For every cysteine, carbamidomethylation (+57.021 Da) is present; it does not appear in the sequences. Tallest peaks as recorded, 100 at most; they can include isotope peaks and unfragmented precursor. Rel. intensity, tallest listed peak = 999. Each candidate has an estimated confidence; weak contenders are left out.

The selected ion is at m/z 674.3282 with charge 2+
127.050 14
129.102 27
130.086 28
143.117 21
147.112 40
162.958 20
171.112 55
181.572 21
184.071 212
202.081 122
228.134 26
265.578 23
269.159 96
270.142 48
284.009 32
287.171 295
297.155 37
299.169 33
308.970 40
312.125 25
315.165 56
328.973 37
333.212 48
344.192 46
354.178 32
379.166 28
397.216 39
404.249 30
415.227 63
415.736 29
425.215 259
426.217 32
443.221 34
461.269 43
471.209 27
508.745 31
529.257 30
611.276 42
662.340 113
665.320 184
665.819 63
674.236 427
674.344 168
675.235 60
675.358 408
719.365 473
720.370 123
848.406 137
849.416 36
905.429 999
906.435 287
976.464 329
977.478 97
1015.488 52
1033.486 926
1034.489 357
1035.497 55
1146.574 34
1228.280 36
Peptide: GSGLGAGQ(deam)GSNGASVK
Match probability: 0.99
Theoretical neutral mass: 1346.6426 Da | Intensity explained: 76% | Protein match: Protein KPLCE (KPLCE, Q5T750) | Residues: 17-32 | Organism: Homo sapiens | Order not fixed by the main ion series: G1-G3, S10-N11, S14-V15
Ions assigned: b2-H2O (127.05); y1-H2O (129.10); y1-NH3 (130.09); int. GL-CO (143.12); y1 (147.11); int. GL (171.11); b3-H2O (184.07); b3 (202.08); int. GLG (228.13); a4 (287.17); b4-H2O (297.16); int. GLGA (299.17); b4 (315.17); y3 (333.21); b5-H2O (354.18); y4 (404.25); a6 (415.23); b6-H2O (425.22); b6-H2O M+1 (426.22); b6 (443.22); y5 (461.27); b8-H2O (611.28); y7 (662.34); precursor-H2O 2+ (665.32); precursor-H2O 2+ M+1 (665.82); y8 (719.37); y8 M+1 (720.37); y9 (848.41); y9 M+1 (849.42); y10 (905.43); y10 M+1 (906.44); y11 (976.46); y12 (1033.49); y12 M+1 (1034.49); y12 M+2 (1035.50); y13 (1146.57)

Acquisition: In terms of species, the sample is from Homo sapiens. The protease used was trypsin. The method of fragmentation was HCD.